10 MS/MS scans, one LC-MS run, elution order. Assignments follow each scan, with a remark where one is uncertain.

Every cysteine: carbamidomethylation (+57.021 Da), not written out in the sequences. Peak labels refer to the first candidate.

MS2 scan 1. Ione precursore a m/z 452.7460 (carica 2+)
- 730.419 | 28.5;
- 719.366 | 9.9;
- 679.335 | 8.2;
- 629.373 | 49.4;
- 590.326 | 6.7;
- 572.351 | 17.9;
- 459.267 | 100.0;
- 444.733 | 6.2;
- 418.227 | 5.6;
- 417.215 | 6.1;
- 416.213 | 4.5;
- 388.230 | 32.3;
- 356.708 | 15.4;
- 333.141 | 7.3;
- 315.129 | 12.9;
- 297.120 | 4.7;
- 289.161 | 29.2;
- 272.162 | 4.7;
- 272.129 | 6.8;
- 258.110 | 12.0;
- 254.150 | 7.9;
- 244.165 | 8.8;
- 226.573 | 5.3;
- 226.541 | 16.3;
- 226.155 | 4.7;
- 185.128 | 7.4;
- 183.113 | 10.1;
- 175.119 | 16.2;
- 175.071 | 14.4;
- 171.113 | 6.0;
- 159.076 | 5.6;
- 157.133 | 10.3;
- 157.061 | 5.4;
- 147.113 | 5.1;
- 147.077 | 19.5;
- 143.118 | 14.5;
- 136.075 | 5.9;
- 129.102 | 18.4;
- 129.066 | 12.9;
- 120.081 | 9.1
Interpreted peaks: {"143.118": "GI-CO internal", "147.077": "a2", "157.061": "b2-H2O", "157.133": "IA-CO internal", "159.076": "TG internal", "171.113": "GI internal", "175.071": "b2", "175.119": "y1", "185.128": "IA internal", "254.150": "TGI-H2O internal", "258.110": "b3-H2O", "272.162": "TGI internal", "289.161": "y3", "315.129": "b4-H2O", "333.141": "b4", "356.708": "y8-H2O^2", "388.230": "y4", "459.267": "y5", "572.351": "y6", "629.373": "y7", "730.419": "y8"}
Call: SSTGIAVGGR
Match confidence: firm
Formula: C36H65N13O14
Matched intensity: 73%
Order not fixed by the main ion series: none

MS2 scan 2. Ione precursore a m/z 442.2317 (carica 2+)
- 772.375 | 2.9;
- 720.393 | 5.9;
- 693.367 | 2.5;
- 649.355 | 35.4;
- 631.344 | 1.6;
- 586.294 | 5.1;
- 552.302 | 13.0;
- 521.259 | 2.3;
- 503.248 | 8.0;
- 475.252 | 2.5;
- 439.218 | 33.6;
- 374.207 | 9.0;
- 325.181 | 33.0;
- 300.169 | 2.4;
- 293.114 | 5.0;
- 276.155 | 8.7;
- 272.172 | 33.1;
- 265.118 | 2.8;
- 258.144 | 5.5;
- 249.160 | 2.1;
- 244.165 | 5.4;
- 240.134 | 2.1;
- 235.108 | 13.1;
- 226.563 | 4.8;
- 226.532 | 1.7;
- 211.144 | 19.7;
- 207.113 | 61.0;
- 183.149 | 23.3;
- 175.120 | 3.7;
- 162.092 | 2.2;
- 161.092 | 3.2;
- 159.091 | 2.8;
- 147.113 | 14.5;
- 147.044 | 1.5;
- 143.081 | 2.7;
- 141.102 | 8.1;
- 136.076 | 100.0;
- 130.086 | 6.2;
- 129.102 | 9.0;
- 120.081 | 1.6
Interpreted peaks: {"129.102": "y1-H2O", "130.086": "y1-NH3", "136.076": "Imm-Y", "147.113": "y1", "183.149": "PI-CO internal", "207.113": "a2", "211.144": "PI internal", "235.108": "b2", "258.144": "y2-H2O", "265.118": "YE-CO internal", "276.155": "y2", "293.114": "YE internal", "325.181": "y5^2", "374.207": "PIY internal", "439.218": "y3", "503.248": "PIYE internal", "552.302": "y4", "631.344": "y5-H2O", "649.355": "y5", "720.393": "y6"}
Call: YAPIYEK
Match confidence: tentative
Other candidates: YAPLYEK - tentative

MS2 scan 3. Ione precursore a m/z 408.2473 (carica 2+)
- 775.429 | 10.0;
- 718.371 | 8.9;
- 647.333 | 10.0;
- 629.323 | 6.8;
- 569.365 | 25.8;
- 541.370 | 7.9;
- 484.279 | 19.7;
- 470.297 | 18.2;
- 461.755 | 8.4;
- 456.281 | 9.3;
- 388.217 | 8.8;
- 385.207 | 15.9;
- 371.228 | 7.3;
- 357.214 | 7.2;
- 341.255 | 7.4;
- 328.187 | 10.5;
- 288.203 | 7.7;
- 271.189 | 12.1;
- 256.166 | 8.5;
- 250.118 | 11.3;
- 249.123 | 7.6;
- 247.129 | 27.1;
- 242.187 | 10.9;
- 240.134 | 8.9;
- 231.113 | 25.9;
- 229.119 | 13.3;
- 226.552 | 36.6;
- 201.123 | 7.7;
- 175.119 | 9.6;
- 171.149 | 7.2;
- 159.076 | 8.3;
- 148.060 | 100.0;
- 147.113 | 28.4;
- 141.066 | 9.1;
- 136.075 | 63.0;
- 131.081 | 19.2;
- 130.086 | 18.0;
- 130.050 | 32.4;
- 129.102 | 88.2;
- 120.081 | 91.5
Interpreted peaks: {"130.050": "y1-H2O", "148.060": "y1", "229.119": "y2-H2O", "242.187": "b2", "247.129": "y2", "328.187": "y3-H2O", "357.214": "KEV internal", "371.228": "b3", "456.281": "KEVV internal", "470.297": "b4", "541.370": "a5", "569.365": "b5"}
Call: LKEVVVE
Match confidence: firm
Formula: C37H66N8O12
Matched intensity: 32%
Order not fixed by the main ion series: L1-K2

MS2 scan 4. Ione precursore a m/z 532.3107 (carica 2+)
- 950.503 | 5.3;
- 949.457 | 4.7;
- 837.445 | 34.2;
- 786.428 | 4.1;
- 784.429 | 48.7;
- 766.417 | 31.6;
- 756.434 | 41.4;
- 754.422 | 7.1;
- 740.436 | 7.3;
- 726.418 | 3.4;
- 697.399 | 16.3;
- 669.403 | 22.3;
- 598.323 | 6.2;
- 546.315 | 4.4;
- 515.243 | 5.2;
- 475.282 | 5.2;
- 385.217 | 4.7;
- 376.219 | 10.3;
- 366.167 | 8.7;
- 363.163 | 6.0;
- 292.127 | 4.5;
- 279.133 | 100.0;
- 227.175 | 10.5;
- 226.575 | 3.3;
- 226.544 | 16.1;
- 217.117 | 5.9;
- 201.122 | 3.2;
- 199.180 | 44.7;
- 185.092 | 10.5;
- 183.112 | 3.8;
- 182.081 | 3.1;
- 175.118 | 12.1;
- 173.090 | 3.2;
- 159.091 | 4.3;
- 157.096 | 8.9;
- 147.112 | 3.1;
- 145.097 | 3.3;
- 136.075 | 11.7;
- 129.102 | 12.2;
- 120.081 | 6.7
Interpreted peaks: {"129.102": "y1-H2O", "136.075": "Imm-Y", "147.112": "y1", "199.180": "a2", "227.175": "b2", "292.127": "AGY internal", "363.163": "AGYA internal", "376.219": "y4", "475.282": "y5", "546.315": "y6", "766.417": "y8", "837.445": "y9"}
Call: IIAGYAVGATK
Match confidence: firm
Formula: C49H82N12O14
Matched intensity: 33%
Order not fixed by the main ion series: G4-Y5, G8-T10

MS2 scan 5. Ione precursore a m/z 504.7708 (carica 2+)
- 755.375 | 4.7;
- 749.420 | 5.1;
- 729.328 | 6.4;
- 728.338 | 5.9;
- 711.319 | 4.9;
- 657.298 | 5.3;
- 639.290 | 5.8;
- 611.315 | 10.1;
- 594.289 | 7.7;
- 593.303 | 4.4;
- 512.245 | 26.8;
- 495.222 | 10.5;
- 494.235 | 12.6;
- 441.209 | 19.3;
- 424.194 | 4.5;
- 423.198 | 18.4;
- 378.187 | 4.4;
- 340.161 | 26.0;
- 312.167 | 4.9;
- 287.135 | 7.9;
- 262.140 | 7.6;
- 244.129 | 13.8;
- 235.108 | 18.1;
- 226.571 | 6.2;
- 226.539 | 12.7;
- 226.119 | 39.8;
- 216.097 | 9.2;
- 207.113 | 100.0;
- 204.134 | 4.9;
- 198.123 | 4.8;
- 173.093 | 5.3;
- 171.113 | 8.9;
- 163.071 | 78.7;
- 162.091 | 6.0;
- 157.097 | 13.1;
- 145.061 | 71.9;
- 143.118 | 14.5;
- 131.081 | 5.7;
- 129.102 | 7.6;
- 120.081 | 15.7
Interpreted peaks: {"120.081": "Imm-F", "129.102": "y1-H2O", "131.081": "a2", "204.134": "y2", "749.420": "y7"}
Call: GTTGEVFLGK
Match confidence: tentative

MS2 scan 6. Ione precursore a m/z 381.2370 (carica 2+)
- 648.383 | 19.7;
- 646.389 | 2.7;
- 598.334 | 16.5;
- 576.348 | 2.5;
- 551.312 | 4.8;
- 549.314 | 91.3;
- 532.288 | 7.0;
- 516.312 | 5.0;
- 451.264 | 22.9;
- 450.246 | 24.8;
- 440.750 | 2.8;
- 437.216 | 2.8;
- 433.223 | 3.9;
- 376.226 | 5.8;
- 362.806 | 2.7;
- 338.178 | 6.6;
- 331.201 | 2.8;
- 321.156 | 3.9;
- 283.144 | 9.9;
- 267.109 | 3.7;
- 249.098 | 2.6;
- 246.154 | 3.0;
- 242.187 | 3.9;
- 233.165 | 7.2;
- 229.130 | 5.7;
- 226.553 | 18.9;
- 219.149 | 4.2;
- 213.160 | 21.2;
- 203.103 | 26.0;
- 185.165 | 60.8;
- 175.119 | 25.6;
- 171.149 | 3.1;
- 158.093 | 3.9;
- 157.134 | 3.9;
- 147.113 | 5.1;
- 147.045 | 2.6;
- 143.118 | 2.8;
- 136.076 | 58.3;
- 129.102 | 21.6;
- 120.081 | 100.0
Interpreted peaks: {"120.081": "Imm-F", "158.093": "y1-NH3", "175.119": "y1", "185.165": "a2", "213.160": "b2", "229.130": "y2-NH3", "246.154": "y2", "433.223": "y4-NH3", "450.246": "y4", "516.312": "b5", "532.288": "y5-NH3", "549.314": "y5", "648.383": "y6"}
Call: IVVGFAR
Match confidence: firm
Formula: C36H60N10O8
Matched intensity: 60%
Order not fixed by the main ion series: G4-F5

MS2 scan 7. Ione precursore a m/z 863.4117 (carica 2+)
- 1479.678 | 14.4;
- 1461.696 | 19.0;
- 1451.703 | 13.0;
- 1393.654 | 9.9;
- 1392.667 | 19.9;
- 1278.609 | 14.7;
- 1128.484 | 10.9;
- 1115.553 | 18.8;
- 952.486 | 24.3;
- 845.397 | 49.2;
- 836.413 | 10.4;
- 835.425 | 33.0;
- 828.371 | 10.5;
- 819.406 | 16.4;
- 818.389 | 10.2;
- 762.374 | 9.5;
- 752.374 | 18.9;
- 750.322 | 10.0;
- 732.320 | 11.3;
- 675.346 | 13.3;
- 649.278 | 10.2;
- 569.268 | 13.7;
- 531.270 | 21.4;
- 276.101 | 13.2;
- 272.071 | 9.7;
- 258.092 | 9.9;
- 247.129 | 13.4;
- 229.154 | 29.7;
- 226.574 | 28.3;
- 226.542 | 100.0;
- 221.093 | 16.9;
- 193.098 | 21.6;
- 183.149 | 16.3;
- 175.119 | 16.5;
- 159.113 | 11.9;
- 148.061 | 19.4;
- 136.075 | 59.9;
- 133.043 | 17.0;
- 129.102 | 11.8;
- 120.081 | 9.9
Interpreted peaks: {"136.075": "Imm-Y", "148.061": "y1", "193.098": "a2", "221.093": "b2", "247.129": "y2", "952.486": "b8", "1115.553": "b9", "1278.609": "b10", "1392.667": "b11", "1451.703": "a12", "1461.696": "b12-H2O", "1479.678": "b12"}
Call: GYIYIRGEYYNSVE
Match confidence: firm
Formula: C80H112N18O25
Matched intensity: 32%
Order not fixed by the main ion series: G1-Y2, I3-E8

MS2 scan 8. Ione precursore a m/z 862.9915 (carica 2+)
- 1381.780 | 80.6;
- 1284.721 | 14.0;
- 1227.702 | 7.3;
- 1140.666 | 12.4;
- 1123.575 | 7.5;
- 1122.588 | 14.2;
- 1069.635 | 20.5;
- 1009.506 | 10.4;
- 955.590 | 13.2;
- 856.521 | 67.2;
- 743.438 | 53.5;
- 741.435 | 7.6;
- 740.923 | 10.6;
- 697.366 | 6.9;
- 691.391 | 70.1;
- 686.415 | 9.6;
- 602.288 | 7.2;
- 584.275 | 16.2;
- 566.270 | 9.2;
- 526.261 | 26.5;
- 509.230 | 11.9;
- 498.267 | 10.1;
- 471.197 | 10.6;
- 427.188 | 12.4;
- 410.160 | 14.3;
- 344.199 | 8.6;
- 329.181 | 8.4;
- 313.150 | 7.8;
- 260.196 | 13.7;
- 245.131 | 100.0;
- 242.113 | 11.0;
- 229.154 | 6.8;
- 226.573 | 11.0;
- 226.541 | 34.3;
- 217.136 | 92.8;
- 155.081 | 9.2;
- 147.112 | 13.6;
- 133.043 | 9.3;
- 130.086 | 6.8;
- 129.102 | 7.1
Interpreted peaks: {"129.102": "y1-H2O", "130.086": "y1-NH3", "147.112": "y1", "155.081": "PG internal", "217.136": "a2", "242.113": "PGS internal", "245.131": "b2", "260.196": "y2", "313.150": "PGSA internal", "344.199": "b3", "498.267": "b5", "526.261": "PGSANV internal", "686.415": "y7", "691.391": "y15^2", "740.923": "y16^2", "743.438": "y8", "856.521": "y9", "955.590": "y10", "1069.635": "y11", "1140.666": "y12", "1227.702": "y13", "1284.721": "y14", "1381.780": "y15"}
Call: MIVPGSANVIGGQGAILK
Match confidence: firm
Formula: C76H133N21O22S
Matched intensity: 77%
Order not fixed by the main ion series: M1-I2, G12-I16

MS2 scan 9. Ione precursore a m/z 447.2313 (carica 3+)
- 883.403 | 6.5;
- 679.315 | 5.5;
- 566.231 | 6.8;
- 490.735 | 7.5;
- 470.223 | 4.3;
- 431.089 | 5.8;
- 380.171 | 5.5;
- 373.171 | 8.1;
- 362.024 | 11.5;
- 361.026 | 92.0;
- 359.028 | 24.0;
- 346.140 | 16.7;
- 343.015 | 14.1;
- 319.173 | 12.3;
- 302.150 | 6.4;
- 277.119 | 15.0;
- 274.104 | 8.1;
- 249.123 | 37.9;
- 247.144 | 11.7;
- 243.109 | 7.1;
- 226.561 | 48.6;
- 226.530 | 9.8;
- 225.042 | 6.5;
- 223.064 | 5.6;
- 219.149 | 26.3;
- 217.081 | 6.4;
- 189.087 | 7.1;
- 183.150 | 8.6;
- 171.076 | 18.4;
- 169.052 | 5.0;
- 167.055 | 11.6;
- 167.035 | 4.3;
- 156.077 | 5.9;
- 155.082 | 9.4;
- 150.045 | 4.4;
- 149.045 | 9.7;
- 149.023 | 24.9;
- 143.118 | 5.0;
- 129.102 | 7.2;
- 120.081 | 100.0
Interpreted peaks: {"120.081": "Imm-F", "156.077": "y1", "219.149": "a2", "243.109": "y2", "247.144": "b2", "302.150": "PGF internal", "380.171": "y3", "490.735": "y9^2", "566.231": "y5", "679.315": "y6", "883.403": "y8"}
Call: FVLPGFIDAHSH
Match confidence: firm
Formula: C64H90N16O16
Matched intensity: 30%
Order not fixed by the main ion series: F1-V2, G5-F6, D8-A9

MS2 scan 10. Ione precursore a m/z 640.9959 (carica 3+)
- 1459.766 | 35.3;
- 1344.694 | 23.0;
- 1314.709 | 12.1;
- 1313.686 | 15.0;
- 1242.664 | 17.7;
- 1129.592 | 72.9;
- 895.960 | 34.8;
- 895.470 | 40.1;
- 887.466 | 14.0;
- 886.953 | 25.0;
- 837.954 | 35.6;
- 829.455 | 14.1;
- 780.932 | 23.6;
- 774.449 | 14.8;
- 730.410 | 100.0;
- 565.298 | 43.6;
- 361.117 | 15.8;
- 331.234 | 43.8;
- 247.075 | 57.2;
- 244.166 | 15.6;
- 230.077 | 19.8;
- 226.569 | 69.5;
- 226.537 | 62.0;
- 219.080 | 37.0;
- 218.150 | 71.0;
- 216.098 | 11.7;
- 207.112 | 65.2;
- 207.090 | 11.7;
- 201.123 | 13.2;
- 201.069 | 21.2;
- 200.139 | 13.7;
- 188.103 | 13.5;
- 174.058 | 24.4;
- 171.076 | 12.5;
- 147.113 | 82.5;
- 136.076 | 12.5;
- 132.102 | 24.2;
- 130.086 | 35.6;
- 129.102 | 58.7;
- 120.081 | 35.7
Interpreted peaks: {"129.102": "y1-H2O", "130.086": "y1-NH3", "136.076": "Imm-Y", "147.113": "y1", "188.103": "NT-CO internal", "200.139": "y2-H2O", "201.123": "y2-NH3", "216.098": "NT internal", "218.150": "y2", "219.080": "a2", "230.077": "DN internal", "247.075": "b2", "331.234": "y3", "361.117": "b3", "730.410": "y12^2", "780.932": "y13^2", "837.954": "y14^2", "886.953": "y15-NH3^2", "895.470": "y15^2"}
Call: MDNTPEEIRYLLDIAK
Match confidence: good
Formula: C84H137N21O28S
Matched intensity: 53%
Order not fixed by the main ion series: P5-D13

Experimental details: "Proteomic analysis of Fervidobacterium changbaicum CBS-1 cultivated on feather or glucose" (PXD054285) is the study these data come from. Sample origin: Fervidobacterium changbaicum. Bead-beating protein extraction, short SDS-PAGE migration, single band excision, cysteine alkylation, trypsin digestion; Exploris 480 data-dependent acquisition, label-free spectral counting. Conditions of this sample: strain: CBS-1; genome: CP026721. Proteins were subjected to digestion with trypsin. Data were collected on Orbitrap Exploris 480.